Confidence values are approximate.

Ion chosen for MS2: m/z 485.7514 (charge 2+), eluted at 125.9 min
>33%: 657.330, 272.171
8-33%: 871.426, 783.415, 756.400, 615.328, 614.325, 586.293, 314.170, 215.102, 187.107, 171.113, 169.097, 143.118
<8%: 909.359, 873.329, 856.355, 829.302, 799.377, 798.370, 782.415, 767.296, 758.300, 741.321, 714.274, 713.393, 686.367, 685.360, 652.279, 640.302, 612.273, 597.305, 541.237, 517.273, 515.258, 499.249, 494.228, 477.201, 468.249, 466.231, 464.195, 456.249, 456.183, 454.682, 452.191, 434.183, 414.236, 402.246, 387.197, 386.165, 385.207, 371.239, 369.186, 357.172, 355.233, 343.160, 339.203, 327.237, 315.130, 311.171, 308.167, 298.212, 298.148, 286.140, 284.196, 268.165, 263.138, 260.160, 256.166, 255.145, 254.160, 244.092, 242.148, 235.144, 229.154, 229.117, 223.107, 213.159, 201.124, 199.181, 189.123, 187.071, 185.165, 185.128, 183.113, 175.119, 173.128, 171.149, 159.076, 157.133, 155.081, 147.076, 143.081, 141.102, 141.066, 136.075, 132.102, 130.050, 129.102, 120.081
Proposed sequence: VDVAAQDPR [99%]
Elemental formula: C40H67N13O15
Theoretical neutral mass: 969.4880 Da
Precursor mass error: +0.3 ppm
Backbone bonds with an ion: 8 of 8
Species: Schaalia odontolytica
Measured neutral mass: 969.488 Da
Ion assignments:
- AA internal, 143.08
- VA-CO internal, 143.12
- VA internal, 171.11
- y1, 175.12
- a2, 187.11
- b2, 215.10
- VAA internal, 242.15
- QD internal, 244.09
- y2-H2O, 254.16
- y2-NH3, 255.15
- y2, 272.17
- DVA internal, 286.14
- b3, 314.17
- AQD internal, 315.13
- y3-H2O, 369.19
- b4, 385.21
- AAQD internal, 386.17
- y3, 387.20
- b5, 456.25
- y4, 515.26
- y5, 586.29
- y6-NH3, 640.30
- y6, 657.33
- y7, 756.40
- y8, 871.43

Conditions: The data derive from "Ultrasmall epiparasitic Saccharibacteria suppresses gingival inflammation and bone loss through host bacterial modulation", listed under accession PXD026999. Species: Schaalia odontolytica. The study asks how association with the ultrasmall epibiont Saccharibacteria (TM7) changes its host bacterium Schaalia odontolytica XH001 and its ability to induce periodontal inflammation. Cell wall proteomes of XH001 cultures with and without the TM7 epibiont (5 biological replicates each) were compared by nanoLC-MS/MS. Cells grown 24 h in BHI; SDS boiling, freeze-thaw and washes to purify cell walls; mutanolysin release of cell wall proteins; FASP trypsin digestion; C18 cleanup; nanoLC-MS/MS on Orbitrap Fusion. Sample details: material: cell wall; medium: brain heart infusion (BHI) broth; time: 24 h growth; extract: mutanolysin-released cell wall proteins. The digestion used trypsin. Acquired on Orbitrap Fusion.